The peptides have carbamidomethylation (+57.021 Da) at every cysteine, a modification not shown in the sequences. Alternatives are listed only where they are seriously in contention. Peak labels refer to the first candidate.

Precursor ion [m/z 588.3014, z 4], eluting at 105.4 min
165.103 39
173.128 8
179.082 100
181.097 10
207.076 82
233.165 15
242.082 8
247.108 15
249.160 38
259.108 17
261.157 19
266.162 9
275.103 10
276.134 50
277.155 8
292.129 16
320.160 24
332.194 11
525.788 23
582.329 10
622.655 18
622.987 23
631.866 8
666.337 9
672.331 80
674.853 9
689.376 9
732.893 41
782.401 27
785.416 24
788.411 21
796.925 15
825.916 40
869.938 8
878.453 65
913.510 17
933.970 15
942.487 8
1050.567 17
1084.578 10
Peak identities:
261.16  y2 +NK
332.19  y3 +A
672.33  y6 +PNE
785.42  y7 +I
913.51  y8 +K
1050.57  y9 +H
525.79  y9++
582.33  y10++ +I
631.87  y11++ +V
689.38  y12++ +D
732.89  y13++ +S
796.93  y14++ +Q
878.45  y15++ +Y
942.49  y16++ +Q
207.08  b1 +(carb)-Y
320.16  b2 +I
788.41  y14-NH3++
869.94  y15-NH3++
933.97  y16-NH3++
179.08  a1
266.16  int HK
276.13  int FQ
292.13  int QY
Peptide call: (carb)-YIFQYQSDVIHKIPNEANK
Chance of being right: 60%
Could also be: n/a
Measured neutral mass: 2349.176 Da

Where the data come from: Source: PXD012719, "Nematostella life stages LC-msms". Source species: Nematostella vectensis. Protease: trypsin. Note that the data were acquired on Q Exactive with HCD fragmentation.